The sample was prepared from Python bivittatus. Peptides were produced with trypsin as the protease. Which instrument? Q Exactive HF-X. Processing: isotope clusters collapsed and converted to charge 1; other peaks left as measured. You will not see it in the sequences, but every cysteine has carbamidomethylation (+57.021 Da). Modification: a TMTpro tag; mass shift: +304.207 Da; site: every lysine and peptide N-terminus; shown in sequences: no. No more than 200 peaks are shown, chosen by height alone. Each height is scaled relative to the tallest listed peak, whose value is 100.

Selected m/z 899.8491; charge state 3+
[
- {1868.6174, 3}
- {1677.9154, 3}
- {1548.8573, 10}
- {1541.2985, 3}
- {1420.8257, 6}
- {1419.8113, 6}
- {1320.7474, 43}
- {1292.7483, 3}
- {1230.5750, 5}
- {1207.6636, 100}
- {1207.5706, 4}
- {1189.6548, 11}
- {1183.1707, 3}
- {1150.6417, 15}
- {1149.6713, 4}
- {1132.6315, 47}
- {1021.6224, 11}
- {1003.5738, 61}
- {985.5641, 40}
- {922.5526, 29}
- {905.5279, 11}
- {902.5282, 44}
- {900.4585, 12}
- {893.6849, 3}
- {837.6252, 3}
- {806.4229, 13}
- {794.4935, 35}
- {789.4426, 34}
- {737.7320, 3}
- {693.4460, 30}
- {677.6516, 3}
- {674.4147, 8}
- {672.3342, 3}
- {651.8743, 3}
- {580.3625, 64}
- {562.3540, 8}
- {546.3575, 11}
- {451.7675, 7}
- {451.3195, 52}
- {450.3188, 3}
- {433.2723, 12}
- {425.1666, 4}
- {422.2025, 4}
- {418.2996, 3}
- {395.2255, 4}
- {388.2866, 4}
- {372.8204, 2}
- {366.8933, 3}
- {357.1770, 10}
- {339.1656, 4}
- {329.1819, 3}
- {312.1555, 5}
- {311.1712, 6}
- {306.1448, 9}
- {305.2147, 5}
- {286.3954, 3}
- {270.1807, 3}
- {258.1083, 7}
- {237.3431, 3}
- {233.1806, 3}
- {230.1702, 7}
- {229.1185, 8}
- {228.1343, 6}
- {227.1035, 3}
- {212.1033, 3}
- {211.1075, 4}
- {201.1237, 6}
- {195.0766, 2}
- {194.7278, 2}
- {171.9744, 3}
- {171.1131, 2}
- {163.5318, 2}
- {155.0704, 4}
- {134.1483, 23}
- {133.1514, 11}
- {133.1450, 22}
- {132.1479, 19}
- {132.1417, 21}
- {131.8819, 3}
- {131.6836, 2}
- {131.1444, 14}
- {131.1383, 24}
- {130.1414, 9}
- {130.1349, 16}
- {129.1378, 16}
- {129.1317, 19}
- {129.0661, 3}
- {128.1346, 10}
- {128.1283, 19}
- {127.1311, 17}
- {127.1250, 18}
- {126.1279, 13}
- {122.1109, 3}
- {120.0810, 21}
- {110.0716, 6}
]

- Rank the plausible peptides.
  QLQDLTFGLVEQVQTLEK
ID confidence: secure, 99%

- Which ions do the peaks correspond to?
  m/z 120.0810: imm F
m/z 126.1279: tag reporter
m/z 127.1250: tag reporter
m/z 127.1311: tag reporter
m/z 128.1283: tag reporter
m/z 128.1346: tag reporter
m/z 129.1317: tag reporter
m/z 129.1378: tag reporter
m/z 130.1349: tag reporter
m/z 130.1414: tag reporter
m/z 131.1383: tag reporter
m/z 131.1444: tag reporter
m/z 132.1417: tag reporter
m/z 132.1479: tag reporter
m/z 133.1450: tag reporter
m/z 133.1514: tag reporter
m/z 134.1483: tag reporter
m/z 171.1131: int. GL
m/z 201.1237: int. DL-CO
m/z 228.1343: int. QV
m/z 229.1185: int. DL
m/z 258.1083: int. EQ
m/z 270.1807: int. GLV
m/z 305.2147: cleaved tag
m/z 306.1448: int. TFG
m/z 311.1712: int. VQT-H2O
m/z 329.1819: int. VQT
m/z 357.1770: int. LQD
m/z 433.2723: b_1
m/z 451.3195: y_1
m/z 546.3575: b_2
m/z 562.3540: y_2-H2O
m/z 580.3625: y_2
m/z 674.4147: b_3
m/z 693.4460: y_3
m/z 789.4426: b_4
m/z 794.4935: y_4
m/z 902.5282: b_5
m/z 905.5279: y_5-NH3
m/z 922.5526: y_5
m/z 985.5641: b_6-H2O
m/z 1003.5738: b_6
m/z 1021.6224: y_6
m/z 1132.6315: b_7-H2O
m/z 1149.6713: y_7
m/z 1150.6417: b_7
m/z 1189.6548: b_8-H2O
m/z 1207.6636: b_8
m/z 1292.7483: a_9
m/z 1320.7474: b_9
m/z 1419.8113: b_10
m/z 1420.8257: b_10 13C
m/z 1548.8573: b_11

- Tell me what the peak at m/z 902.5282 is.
  The peak at m/z 902.5282 is assigned to b_5, which represents the first 5 residues (QLQDL), charge 1+.

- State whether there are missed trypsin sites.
  The peptide contains none.

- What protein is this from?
  Protein PAXX (PAXX, A0A9F5IQT8), residues 26 to 43.